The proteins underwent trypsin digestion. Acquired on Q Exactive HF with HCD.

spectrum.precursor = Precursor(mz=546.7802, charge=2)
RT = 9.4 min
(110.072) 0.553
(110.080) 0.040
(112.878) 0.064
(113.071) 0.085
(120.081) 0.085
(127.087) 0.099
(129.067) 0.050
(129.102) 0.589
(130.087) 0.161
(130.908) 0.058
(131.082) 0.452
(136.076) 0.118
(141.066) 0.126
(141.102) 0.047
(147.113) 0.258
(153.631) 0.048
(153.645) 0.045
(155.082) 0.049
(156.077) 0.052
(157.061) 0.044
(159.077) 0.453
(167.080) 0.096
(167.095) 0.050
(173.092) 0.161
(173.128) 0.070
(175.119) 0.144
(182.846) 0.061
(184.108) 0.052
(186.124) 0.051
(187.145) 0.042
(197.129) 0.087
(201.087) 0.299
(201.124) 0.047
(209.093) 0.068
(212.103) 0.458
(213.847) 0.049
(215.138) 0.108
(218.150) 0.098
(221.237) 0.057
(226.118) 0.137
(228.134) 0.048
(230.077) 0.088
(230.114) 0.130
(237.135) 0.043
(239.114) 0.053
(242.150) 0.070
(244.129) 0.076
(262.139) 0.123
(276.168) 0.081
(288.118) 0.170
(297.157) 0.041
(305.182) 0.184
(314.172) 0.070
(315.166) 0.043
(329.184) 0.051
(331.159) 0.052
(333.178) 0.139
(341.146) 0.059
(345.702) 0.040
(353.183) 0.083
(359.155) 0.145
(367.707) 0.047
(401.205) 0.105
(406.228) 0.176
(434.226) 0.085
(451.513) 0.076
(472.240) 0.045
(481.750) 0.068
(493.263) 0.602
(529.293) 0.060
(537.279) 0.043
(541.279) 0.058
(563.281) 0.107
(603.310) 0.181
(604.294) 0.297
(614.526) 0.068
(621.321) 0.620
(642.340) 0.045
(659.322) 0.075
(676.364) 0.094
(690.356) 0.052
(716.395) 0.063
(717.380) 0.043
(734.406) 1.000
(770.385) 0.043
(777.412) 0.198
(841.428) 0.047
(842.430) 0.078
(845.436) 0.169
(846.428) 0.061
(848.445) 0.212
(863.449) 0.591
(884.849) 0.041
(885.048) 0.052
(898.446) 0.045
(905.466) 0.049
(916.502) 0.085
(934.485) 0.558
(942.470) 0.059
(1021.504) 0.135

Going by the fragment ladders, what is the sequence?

The precursor is at m/z 546.7802, its charge is 2+, and its neutral mass is 1091.546 Da.

From the C-terminus, the y series, with water plus one proton (19.018) as its origin:
y1 147.113: +128.095 = K
y2 218.150: +71.037 = A
y3 305.182: +87.032 = S
y4 406.228: +101.046 = T
y5 493.263: +87.035 = S
y6 621.321: +128.058 = Q
y7 734.406: +113.085 = L/I
y8 863.449: +129.043 = E
y9 934.485: +71.036 = A
How far from the last y ion to MH+? 158.07 = possibly A + S, or G + T

b-ion ladder, read starting at the N-terminus, from a single proton (1.007):
b2 159.077: +158.070 = possibly A + S, or G + T
b3 230.114: +71.037 = A
b4 359.155: +129.041 = E
b5 472.240: +113.085 = L/I

These steps get as far as (158.070 Da)AELQSTSAK, leaving the gaps open. I and L are not distinguished.

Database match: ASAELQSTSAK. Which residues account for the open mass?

- AS: calculated 158.069, observed 158.070
Whole peptide: calculated 1091.546 Da, measured 1091.546.

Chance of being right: 99%
Fragment ions: 147.113 is y(1); 218.150 is y(2); 305.182 is y(3); 406.228 is y(4); 493.263 is y(5); 621.321 is y(6); 734.406 is y(7); 367.707 is y(7)(2+); 863.449 is y(8); 934.485 is y(9); 159.077 is b(2); 230.114 is b(3); 359.155 is b(4); 472.240 is b(5); 129.102 is y(1)-H2O; 130.087 is y(1)-NH3; 201.124 is y(2)-NH3; 603.310 is y(6)-H2O; 604.294 is y(6)-NH3; 716.395 is y(7)-H2O; 717.380 is y(7)-NH3; 845.436 is y(8)-H2O; 846.428 is y(8)-NH3; 141.066 is b(2)-H2O; 212.103 is b(3)-H2O; 341.146 is b(4)-H2O; 131.082 is a(2); 331.159 is a(4); 173.092 is int AE-CO; 201.087 is int AE; 242.150 is int LQ; 288.118 is int SAE; 314.172 is int AEL; 329.184 is int LQS; 401.205 is int SAEL